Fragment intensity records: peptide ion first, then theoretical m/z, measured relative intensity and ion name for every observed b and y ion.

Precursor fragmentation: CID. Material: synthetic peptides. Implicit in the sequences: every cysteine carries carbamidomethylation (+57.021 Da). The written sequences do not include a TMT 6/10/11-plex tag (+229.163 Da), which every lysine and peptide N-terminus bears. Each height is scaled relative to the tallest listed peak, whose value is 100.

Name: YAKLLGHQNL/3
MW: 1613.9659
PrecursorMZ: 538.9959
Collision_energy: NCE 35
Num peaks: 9
374.203 3 y3
411.268 3 b3++
467.810 8 b4++
511.262 3 y4
524.352 47 b5++
552.863 24 b6++
621.392 100 b7++
685.421 34 b8++
742.443 3 b9++

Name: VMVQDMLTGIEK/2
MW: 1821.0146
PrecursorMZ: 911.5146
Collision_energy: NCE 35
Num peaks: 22
329.239 22 b1
376.276 27 y1
460.279 35 b2
505.318 26 y2
559.348 27 b3
618.402 8 y3
675.424 40 y4
687.406 22 b4
776.472 41 y5
802.433 100 b5
889.556 33 y6
933.474 25 b6
1020.596 79 y7
1046.558 28 b7
1135.623 27 y8
1147.605 18 b8
1204.627 10 b9
1263.682 28 y9
1317.711 16 b10
1362.750 21 y10
1446.753 18 b11
1493.791 32 y11

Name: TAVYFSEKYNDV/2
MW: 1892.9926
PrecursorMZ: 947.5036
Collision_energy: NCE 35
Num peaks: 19
331.218 3 b1
402.255 7 b2
501.323 11 b3
615.814 2 y8++
664.387 9 b4
692.897 10 b8++
774.429 9 b9++
811.455 7 b5
831.451 14 b10++
867.477 8 y5
888.964 100 b11++
898.487 10 b6
996.520 2 y6
1027.530 4 b7
1083.552 9 y7
1230.620 9 y8
1393.684 13 y9
1492.752 5 y10
1563.789 4 y11

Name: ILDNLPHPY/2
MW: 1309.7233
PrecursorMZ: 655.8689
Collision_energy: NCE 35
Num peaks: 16
279.134 30 y2
343.254 4 b1
416.193 2 y3
456.338 3 b2
513.246 13 y4
516.806 57 b7++
565.332 5 b8++
571.365 41 b3
626.330 2 y5
685.408 23 b4
740.373 26 y6
798.492 100 b5
855.400 2 y7
895.545 8 b6
968.484 5 y8
1032.604 59 b7

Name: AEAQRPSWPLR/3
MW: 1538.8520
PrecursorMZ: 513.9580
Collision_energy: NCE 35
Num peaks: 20
175.119 16 y1
301.207 3 b1
378.214 8 y6++
385.256 11 y3
393.227 40 b5++
430.250 25 b2
441.753 2 b6++
456.264 3 y7++
485.269 7 b7++
501.287 12 b3
520.293 2 y8++
555.812 47 y9++
571.335 7 y4
578.309 48 b8++
620.333 6 y10++
626.835 29 b9++
629.346 11 b4
658.367 5 y5
683.377 100 b10++
755.420 43 y6

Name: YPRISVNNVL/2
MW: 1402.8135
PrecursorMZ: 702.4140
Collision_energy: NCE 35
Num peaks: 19
231.170 4 y2
393.234 16 b1
423.755 2 b5++
459.256 5 y4
473.290 4 b6++
490.286 8 b2
530.311 13 b7++
558.325 3 y5
587.333 100 b8++
636.867 91 b9++
645.357 42 y6
646.387 27 b3
759.471 2 b4
846.503 4 b5
945.572 4 b6
1011.595 36 y9
1059.615 6 b7
1173.658 12 b8
1272.726 1 b9

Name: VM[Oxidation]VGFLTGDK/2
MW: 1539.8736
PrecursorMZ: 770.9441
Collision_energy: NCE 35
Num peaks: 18
329.239 21 b1
376.276 100 y1
476.274 12 b2
491.303 5 y2
548.324 19 y3
575.342 10 b3
606.828 1 y9++
632.364 9 b4
649.372 25 y4
779.432 6 b5
892.516 15 b6
909.524 10 y6
966.546 38 y7
993.564 8 b7
1050.586 3 b8
1065.614 19 y8
1165.612 89 b9
1212.650 17 y9

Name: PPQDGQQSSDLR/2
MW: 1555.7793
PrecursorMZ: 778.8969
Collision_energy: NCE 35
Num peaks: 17
288.203 43 y2
403.230 1 y3
490.262 2 y4
552.334 5 b3
577.294 1 y5
667.361 100 b4
705.353 2 y6
724.383 3 b5
852.441 6 b6
890.433 93 y8
980.500 6 b7
1005.460 3 y9
1067.532 3 b8
1154.564 2 b9
1230.571 10 y11
1269.591 76 b10
1382.675 6 b11

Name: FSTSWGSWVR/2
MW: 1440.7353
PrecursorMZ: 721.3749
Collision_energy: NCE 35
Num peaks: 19
274.187 7 y2
377.239 39 b1
439.219 3 y7++
460.267 9 y3
464.271 25 b2
489.743 9 y8++
547.299 13 y4
565.318 20 b3
604.320 30 y5
652.350 44 b4
790.399 32 y6
838.430 25 b5
877.432 40 y7
895.451 38 b6
978.479 44 y8
982.483 76 b7
1065.511 100 y9
1168.562 44 b8
1267.631 46 b9